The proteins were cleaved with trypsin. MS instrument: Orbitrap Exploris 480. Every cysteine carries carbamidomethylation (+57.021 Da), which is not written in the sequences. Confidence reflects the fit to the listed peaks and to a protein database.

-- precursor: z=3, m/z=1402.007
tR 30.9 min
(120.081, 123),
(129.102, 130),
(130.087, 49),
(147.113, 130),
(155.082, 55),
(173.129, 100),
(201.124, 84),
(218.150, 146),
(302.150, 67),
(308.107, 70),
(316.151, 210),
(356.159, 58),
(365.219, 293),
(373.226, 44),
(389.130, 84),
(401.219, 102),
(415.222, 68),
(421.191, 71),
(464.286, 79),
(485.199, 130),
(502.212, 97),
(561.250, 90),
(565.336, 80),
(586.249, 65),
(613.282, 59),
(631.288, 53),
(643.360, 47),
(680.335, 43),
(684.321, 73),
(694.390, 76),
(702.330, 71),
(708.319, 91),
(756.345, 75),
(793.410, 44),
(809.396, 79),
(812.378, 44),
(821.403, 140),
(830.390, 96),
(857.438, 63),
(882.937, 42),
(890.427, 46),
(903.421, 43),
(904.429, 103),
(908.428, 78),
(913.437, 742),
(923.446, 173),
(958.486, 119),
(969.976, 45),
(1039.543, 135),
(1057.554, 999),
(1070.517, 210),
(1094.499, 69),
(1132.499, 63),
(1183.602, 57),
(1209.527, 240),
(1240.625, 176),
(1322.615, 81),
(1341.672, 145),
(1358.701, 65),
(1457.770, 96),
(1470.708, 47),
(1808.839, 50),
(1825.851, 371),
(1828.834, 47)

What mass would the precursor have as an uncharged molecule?
In daltons, 4202.999, from (m/z − 1.00728) × 3.

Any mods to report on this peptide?
No, none to report.

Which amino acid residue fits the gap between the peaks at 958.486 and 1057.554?
That is a gap of 99.068, so it matches valine (V) (residue mass 99.068).

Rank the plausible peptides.
SIDVSEAQKVPGFVCFLSADDIPGSNETGLFNDETVFAK
Posterior probability: 99%

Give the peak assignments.
120.081 (immonium F); 129.102 (y1-H2O+); 130.087 (y1-NH3+); 147.113 (y1+); 155.082 (internal PG); 173.129 (a2+); 201.124 (b2+); 218.150 (y2+); 302.150 (internal PGF); 308.107 (internal CF); 316.151 (b3+); 356.159 (internal PGSN); 365.219 (y3+); 389.130 (internal SADD); 401.219 (internal VPGF); 415.222 (b4+); 421.191 (internal CFL); 464.286 (y4+); 485.199 (internal PGSNE); 561.250 (internal PGFVC); 565.336 (y5+); 586.249 (internal PGSNET); 613.282 (b6-H2O+); 631.288 (b6+); 684.321 (b7-H2O+); 702.330 (b7+); 708.319 (internal PGFVCF); 812.378 (b8-H2O+); 830.390 (b8+); 882.937 (b16++); 904.429 (y17-H2O++); 913.437 (y17++); 923.446 (y8+); 958.486 (b9+); 969.976 (y18++); 1039.543 (b10-H2O+); 1057.554 (b10+); 1070.517 (y9+); 1183.602 (y10+); 1240.625 (y11+); 1341.672 (y12+); 1358.701 (b13+); 1457.770 (b14+); 1470.708 (y13+); 1808.839 (y17-NH3+); 1825.851 (y17+)

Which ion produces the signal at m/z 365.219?
At m/z 365.219 the ion is y3+, which denotes the last 3 residues (FAK), charge 1+.

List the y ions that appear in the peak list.
y1, y2, y3, y4, y5, y8, y9, y10, y11, y12, y13, y17 and y18.

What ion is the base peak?
The ion observed at m/z 1057.554 is b10+. It represents the first 10 residues (SIDVSEAQKV), charge 1+.

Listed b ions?
b2, b3, b4, b6, b7, b8, b9, b10, b13, b14 and b16.